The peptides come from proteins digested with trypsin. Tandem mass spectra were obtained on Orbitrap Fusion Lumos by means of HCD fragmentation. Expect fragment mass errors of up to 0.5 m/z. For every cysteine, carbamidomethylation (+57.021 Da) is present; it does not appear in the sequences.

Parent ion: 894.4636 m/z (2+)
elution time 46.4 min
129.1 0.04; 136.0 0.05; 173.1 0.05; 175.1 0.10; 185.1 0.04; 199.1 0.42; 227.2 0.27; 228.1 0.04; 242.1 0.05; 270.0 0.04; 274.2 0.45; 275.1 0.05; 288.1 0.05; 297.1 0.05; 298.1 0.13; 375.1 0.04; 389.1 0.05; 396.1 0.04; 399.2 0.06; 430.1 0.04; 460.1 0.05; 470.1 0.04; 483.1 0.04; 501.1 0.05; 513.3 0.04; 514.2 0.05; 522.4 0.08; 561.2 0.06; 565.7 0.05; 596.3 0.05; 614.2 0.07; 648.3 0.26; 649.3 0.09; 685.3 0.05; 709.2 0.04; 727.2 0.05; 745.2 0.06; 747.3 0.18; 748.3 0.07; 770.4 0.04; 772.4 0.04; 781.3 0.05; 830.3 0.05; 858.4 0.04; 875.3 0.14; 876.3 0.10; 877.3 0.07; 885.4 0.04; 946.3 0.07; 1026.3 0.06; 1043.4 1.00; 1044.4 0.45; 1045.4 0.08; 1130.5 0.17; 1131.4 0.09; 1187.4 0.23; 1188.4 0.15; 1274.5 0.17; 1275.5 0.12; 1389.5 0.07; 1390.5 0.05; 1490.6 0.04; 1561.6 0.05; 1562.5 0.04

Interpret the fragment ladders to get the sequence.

The precursor's neutral mass is 1786.913 Da, given m/z 894.4636 and charge 2+.

For the y series, read from the C-terminus and start from water plus a proton (19.018):
y1 175.1: +156.1 = R
y2 274.2: +99.1 = V
y3 389.1: +114.9 = D
y4 460.1: +71.0 = A
y5 561.2: +101.1 = T
y6 648.3: +87.1 = S
y7 747.3: +99.0 = V
y8 875.3: +128.0 = K/Q
y9 946.3: +71.0 = A
y10 1043.4: +97.1 = P
y11 1130.5: +87.1 = S
y12 1187.4: +56.9 = G
y13 1274.5: +87.1 = S
y14 1389.5: +115.0 = D
y15 1490.6: +101.1 = T
y16 1561.6: +71.0 = A
Remainder from the last y ion to MH+: 226.3 = a mass that would fit E + P, or L/I + L/I

b ions, from the N-terminus, starting at a proton (1.007):
b2 227.2: +226.2 = a mass that would fit E + P, or L/I + L/I
b3 298.1: +70.9 = A
b4 399.2: +101.1 = T
b5 514.2: +115.0 = D
b(n) 745.2: +231.0 = a mass that would fit A + C(+57.02)

These steps get as far as (226.2 Da)ATDSGSPA(K/Q)VSTADVR, leaving the gaps open.

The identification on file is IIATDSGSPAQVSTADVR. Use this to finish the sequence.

- II: calculated 226.168, observed 226.2
The peptide's calculated mass is 1786.906 Da.

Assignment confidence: 99%
Peak identities:
175.1: y1+
199.1: a2+
227.2: b2+
270.0: a3+
274.2: y2+
298.1: b3+
389.1: y3+
399.2: b4+
460.1: y4+
514.2: b5+
522.4: y10++
561.2: y5+
565.7: y11++
648.3: y6+
649.3: y6+ isotope
727.2: b8-H2O+
745.2: b8+
747.3: y7+
748.3: y7+ isotope
781.3: y16++
858.4: y8-NH3+
875.3: y8+
876.3: y8+ isotope
946.3: y9+
1026.3: y10-NH3+
1043.4: y10+
1044.4: y10+ isotope
1130.5: y11+
1131.4: y11+ isotope
1187.4: y12+
1188.4: y12+ isotope
1274.5: y13+
1275.5: y13+ isotope
1389.5: y14+
1390.5: y14+ isotope
1490.6: y15+
1561.6: y16+
1562.5: y16+ isotope